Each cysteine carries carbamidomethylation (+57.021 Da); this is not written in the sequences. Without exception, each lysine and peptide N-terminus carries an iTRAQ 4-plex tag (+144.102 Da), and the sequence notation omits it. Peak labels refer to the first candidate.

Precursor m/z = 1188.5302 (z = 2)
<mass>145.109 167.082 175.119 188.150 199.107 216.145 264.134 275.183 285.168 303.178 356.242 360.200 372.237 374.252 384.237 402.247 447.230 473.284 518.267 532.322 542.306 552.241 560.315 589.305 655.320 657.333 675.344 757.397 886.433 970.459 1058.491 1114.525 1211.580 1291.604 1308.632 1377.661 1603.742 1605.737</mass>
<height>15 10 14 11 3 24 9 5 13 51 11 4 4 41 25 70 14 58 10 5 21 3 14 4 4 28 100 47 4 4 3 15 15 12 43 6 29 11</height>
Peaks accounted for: 175.119 = y1 +R, 360.200 = y3 +GQ, 447.230 = y4 +S, 518.267 = y5 +A, 589.305 = y6 +A, 757.397 = y8 +PA, 886.433 = y9 +E, 1114.525 = y12 +GGN, 1211.580 = y13 +P, 1308.632 = y14 +P, 216.145 = b1 +A, 303.178 = b2 +S, 402.247 = b3 +V, 473.284 = b4 +A, 560.315 = b5 +S, 675.344 = b6 +D, 1291.604 = y14-NH3, 1377.661 = y15-H3PO4, 1603.742 = y17-H3PO4, 285.168 = b2-H2O, 384.237 = b3-H2O, 542.306 = b5-H2O, 657.333 = b6-H2O, 970.459 = b9-H3PO4, 188.150 = a1, 275.183 = a2, 374.252 = a3, 532.322 = a5, 552.241 = int(PPGGNE), 145.109 = tag ion
Leading candidate: ASVASDPES[Phospho]PPGGNEPAAASGQR
Confidence: 99%
Mods: phosphorylation on S9 | Molecular formula: C91[13C]3H151N29[15N]O40P | Precursor mass error: -2.3 ppm | Intensity explained: 93% | Bond coverage: 16 of 22 | Protein match: mRNA cap guanine-N(7) methyltransferase (Rnmt, Q9D0L8) | Residues: 7-29 | Species: Mus musculus

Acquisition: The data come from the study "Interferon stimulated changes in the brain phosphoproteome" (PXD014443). This one is from Mus musculus. The sample: material: primary astrocytes; extract: singly phosphorylated peptides; fraction: 2. Protein digestion was performed with trypsin. What were the spectra measured on? Q Exactive.